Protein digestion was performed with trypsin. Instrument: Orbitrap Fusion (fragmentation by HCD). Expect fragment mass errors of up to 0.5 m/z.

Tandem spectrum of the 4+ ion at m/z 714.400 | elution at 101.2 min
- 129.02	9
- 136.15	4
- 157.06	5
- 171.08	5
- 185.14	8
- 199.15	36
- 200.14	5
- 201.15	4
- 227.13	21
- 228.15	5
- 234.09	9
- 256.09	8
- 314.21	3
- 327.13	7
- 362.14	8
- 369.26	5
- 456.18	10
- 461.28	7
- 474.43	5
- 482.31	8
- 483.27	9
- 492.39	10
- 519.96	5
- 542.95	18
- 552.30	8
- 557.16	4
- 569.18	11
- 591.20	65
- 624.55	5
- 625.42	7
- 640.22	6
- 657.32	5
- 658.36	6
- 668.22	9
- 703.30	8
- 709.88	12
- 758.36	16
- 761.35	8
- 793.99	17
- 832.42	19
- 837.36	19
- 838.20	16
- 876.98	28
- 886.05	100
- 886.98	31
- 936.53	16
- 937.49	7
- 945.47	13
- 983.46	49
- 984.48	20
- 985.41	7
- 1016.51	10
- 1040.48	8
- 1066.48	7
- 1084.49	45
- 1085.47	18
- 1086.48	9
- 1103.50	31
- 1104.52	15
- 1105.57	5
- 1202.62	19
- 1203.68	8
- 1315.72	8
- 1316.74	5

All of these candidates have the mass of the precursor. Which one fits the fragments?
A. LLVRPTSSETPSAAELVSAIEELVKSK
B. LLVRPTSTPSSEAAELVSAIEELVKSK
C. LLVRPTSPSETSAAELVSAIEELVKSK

Candidate A, LLVRPTSSETPSAAELVSAIEELVKSK.

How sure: very strong
Peak annotations: y1-18 129.02 | a2 199.15 | b2 227.13 | y2 234.09 | y3 362.14 | y4 461.28 | b4 482.31 | b9^2 492.39 | b10^2 542.95 | y10^2 552.30 | y17^3 or b11^2 591.20 | y12^2 658.36 | y6 703.30 | parent-18^4 709.88 | y14^2 758.36 | b15-18^2 761.35 | y15^2 793.99 | y7 832.42 | y16^2 or b8-17 837.36 | y17^2 886.05 | y18^2 936.53 | y8 945.47 | b9 983.46 | b9 M+1 984.48 | y9 1016.51 | b10-18 1066.48 | b10 1084.49 | b10 M+1 1085.47 | y10 1103.50 | y10 M+1 1104.52 | y11 1202.62 | y11 M+1 1203.68 | y12 1315.72 | y12 M+1 1316.74